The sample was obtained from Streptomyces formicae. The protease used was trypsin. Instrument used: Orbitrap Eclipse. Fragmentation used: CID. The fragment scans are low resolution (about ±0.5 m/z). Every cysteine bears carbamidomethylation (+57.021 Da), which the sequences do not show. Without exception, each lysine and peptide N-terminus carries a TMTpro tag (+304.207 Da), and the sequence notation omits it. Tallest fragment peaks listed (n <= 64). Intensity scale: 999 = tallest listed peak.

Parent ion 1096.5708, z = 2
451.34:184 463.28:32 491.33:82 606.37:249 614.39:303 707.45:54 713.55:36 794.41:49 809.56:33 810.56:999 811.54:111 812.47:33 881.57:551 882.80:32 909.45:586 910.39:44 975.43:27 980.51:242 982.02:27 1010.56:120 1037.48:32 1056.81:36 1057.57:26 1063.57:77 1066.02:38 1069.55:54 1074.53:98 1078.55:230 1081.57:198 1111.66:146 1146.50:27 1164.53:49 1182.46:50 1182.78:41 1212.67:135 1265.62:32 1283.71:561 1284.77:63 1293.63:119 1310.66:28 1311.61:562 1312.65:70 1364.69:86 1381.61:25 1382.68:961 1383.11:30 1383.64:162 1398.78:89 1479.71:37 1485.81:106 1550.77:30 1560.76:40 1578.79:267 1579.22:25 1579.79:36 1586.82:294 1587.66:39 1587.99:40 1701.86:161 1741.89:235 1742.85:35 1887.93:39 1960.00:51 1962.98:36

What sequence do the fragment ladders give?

The precursor appears at m/z 1096.5708 with charge 2+; its neutral mass is 2191.127 Da.

y ions in order from the C-terminus, measured from water plus a proton (19.018):
y1 451.34: +432.32 = K(+304.21)
y2 614.39: +163.05 = Y
y3 713.55: +99.16 = V
y4 810.56: +97.01 = P
y5 881.57: +71.01 = A
y6 1010.56: +128.99 = E
y7 1111.66: +101.10 = T
y8 1212.67: +101.01 = T
y9 1283.71: +71.04 = A
y10 1398.78: +115.07 = D
y11 1485.81: +87.03 = S
y12 1586.82: +101.01 = T
y13 1701.86: +115.04 = D
The whole peptide (MH+) lies 490.27 above the last y ion, matching W with the terminal +304.21

b series, read from the N-terminus, starting from a proton (1.007):
b1 491.33: +490.32 = W with the terminal +304.21
b2 606.37: +115.04 = D
b3 707.45: +101.08 = T
b4 794.41: +86.96 = S
b5 909.45: +115.04 = D
b6 980.51: +71.06 = A
b7 1081.57: +101.06 = T
b8 1182.46: +100.89 = T
b9 1311.61: +129.15 = E
b10 1382.68: +71.07 = A
b11 1479.71: +97.03 = P
b12 1578.79: +99.08 = V
b13 1741.89: +163.10 = Y
MH+ minus water minus the last b ion: 432.23 = K(+304.21)

So the match is WDTSDATTEAPVYK, and its mass works out to 2191.129 Da.

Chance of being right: 0.99
Interpreted peaks:
810.56 y4
1382.68 b10
909.45 b5
1311.61 b9
1283.71 y9
881.57 y5
614.39 y2
1586.82 y12
1578.79 b12
606.37 b2
980.51 b6
1741.89 b13
1081.57 b7
451.34 y1
1701.86 y13
1111.66 y7
1212.67 y8
1010.56 y6
1293.63 b9-H2O
811.54 y4 M+1
1485.81 y11
1398.78 y10
1364.69 b10-H2O
491.33 b1
1063.57 b7-H2O
1312.65 b9 M+1
1284.77 y9 M+1
707.45 b3
1182.46 b8
794.41 b4
1164.53 b8-H2O
910.39 b5 M+1
1560.76 b12-H2O
1587.66 y12 M+1
1479.71 b11
713.55 y3
1742.85 b13 M+1
463.28 a1
1550.77 a12